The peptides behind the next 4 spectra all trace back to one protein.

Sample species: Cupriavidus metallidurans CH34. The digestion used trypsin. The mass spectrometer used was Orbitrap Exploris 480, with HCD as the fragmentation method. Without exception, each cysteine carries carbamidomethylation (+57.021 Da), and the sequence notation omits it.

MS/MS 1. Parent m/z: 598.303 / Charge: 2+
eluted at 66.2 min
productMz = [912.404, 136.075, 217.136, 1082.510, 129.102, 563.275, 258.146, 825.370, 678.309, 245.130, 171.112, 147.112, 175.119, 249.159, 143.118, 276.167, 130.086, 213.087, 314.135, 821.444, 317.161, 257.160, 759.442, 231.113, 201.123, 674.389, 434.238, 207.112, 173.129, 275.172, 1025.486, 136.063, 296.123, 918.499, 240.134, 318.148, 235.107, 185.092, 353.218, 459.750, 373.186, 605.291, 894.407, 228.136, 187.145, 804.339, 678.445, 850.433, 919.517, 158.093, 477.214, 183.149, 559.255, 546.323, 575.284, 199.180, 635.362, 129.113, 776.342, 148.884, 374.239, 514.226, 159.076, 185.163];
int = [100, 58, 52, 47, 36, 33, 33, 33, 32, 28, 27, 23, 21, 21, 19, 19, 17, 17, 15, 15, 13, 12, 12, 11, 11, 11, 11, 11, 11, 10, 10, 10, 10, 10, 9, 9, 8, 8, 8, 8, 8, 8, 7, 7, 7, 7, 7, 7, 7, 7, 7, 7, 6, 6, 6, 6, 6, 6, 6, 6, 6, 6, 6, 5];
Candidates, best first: {"IGISFDETASR": "99%"}
Explained peaks:
  129.113 immonium R
  143.118 a(2)
  158.093 y(1)-17
  171.112 b(2)
  175.119 y(1)
  240.134 internal GIS-18
  258.146 internal GIS
  353.218 b(4)-18
  434.238 y(4)
  563.275 y(5)
  678.309 y(6)
  825.370 y(7)
  894.407 y(8)-18
  912.404 y(8)
  1025.486 y(9)
  1082.510 y(10)

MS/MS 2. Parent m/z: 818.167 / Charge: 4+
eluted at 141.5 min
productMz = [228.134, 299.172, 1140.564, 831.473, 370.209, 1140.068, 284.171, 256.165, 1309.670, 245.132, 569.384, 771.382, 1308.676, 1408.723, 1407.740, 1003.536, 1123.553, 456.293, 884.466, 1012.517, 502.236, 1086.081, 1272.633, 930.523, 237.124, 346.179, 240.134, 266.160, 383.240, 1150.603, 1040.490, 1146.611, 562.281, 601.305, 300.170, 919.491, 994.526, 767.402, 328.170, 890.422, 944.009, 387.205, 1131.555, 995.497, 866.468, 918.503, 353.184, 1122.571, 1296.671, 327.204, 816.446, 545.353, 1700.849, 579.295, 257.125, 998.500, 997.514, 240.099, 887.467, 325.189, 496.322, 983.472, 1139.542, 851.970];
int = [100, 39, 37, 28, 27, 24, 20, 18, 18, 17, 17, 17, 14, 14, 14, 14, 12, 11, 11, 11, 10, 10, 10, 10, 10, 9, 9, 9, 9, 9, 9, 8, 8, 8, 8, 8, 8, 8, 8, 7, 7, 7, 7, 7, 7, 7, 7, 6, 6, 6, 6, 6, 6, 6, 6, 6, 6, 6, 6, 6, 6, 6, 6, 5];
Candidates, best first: {"NLAAIMITYPSTHGVFEQGVQQICDIVHK": "99%"}
Explained peaks:
  228.134 b(2)
  245.132 internal IM
  256.165 internal LAA
  257.125 internal QQ
  266.160 y(2)-18
  284.171 y(2)
  299.172 b(3)
  328.170 internal MIT-18
  346.179 internal MIT
  353.184 b(4)-17
  370.209 b(4)
  383.240 y(3)
  387.205 internal AAIM
  496.322 y(4)
  502.236 internal ICDI
  562.281 y(9)-17^2
  771.382 y(6)
  884.466 y(7)
  994.526 y(8)-18
  995.497 y(8)-17
  1012.517 y(8)
  1122.571 y(9)-18
  1123.553 y(9)-17
  1131.555 y(20)-17^2
  1140.068 y(20)^2
  1140.564 y(20)^2 iso1
  1296.671 y(11)
  1700.849 y(14)
Looks chimeric with: VAEQLDAYYANADTVFDLPLAR, charge 3, m/z 819.08; its peaks: y(4) 456.293, y(7) 831.473, b(8) 890.422, y(10) 1146.611

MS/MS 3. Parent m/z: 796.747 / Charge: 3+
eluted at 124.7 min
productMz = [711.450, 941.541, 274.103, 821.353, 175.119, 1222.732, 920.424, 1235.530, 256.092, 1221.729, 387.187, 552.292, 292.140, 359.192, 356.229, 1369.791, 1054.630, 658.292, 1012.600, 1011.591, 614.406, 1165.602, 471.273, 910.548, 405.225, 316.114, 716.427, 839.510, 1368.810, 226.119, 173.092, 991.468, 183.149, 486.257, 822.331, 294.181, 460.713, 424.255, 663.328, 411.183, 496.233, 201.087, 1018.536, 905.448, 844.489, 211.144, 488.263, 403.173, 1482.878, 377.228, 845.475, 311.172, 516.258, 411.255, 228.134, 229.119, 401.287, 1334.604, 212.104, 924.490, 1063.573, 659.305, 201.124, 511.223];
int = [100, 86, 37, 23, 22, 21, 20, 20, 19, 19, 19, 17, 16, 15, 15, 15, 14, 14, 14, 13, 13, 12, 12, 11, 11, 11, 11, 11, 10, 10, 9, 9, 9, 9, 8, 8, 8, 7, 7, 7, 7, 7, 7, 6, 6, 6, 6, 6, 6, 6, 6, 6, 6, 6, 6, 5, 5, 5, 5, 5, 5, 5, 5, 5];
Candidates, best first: {"HASNTFYVAEDVLPQTLEVVR": "99%"}
Explained peaks:
  175.119 y(1)
  316.114 internal AED
  356.229 y(3)-17
  411.183 b(7)^2
  460.713 b(8)^2
  471.273 y(8)^2
  496.233 b(9)^2
  511.223 b(5)
  658.292 b(6)
  716.427 y(6)
  821.353 b(7)
  844.489 y(7)
  920.424 b(8)
  941.541 y(8)
  991.468 b(9)
  1054.630 y(9)
  1235.530 b(11)
  1334.604 b(12)
Looks chimeric with: ASDLVQPGHIFPLTAQPGGVLIR, charge 3, m/z 796.11; its peaks: b(3) 274.103, b(4) 387.187, y(3) 401.287, b(5) 486.257, y(7) 711.450, y(8) 839.510, b(9) 905.448, y(9) 910.548, y(10) 1011.591, b(10) 1018.536, b(11) 1165.602, y(12) 1221.729

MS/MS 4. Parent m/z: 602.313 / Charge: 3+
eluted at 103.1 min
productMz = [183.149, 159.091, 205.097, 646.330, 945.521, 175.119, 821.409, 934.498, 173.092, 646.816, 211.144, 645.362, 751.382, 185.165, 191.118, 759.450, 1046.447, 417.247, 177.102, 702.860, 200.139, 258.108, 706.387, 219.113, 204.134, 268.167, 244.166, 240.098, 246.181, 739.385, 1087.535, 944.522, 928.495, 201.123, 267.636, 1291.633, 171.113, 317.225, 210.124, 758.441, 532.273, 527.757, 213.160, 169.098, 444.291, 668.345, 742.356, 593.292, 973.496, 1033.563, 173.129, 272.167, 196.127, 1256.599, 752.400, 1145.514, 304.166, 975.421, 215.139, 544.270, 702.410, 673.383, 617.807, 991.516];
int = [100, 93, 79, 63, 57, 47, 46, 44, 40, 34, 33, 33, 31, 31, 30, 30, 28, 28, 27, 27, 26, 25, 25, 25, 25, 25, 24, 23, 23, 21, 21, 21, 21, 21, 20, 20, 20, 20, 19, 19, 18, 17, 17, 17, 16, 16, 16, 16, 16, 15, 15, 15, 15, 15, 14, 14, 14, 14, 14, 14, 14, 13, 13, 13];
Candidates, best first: {"FGVPLGFGGPHAGYMAVK": "99%"}
Explained peaks:
  177.102 a(2)
  205.097 b(2)
  246.181 y(2)
  304.166 b(3)
  544.270 y(11)^2
  617.807 y(12)^2
  668.345 y(6)
  702.860 y(14)^2
  739.385 y(7)
  751.382 y(15)^2
  973.496 y(9)
  1087.535 y(11)
  1291.633 y(13)

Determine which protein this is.
Glycine dehydrogenase (decarboxylating) (gcvP, Q1LHM2).

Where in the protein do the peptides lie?
HASNTFYVAEDVLPQTLEVVR (183-203), FGVPLGFGGPHAGYMAVK (287-304), IGISFDETASR (435-445), NLAAIMITYPSTHGVFEQGVQQICDIVHK (657-685).

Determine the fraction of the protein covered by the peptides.
Covered residues: 79/974 (8%).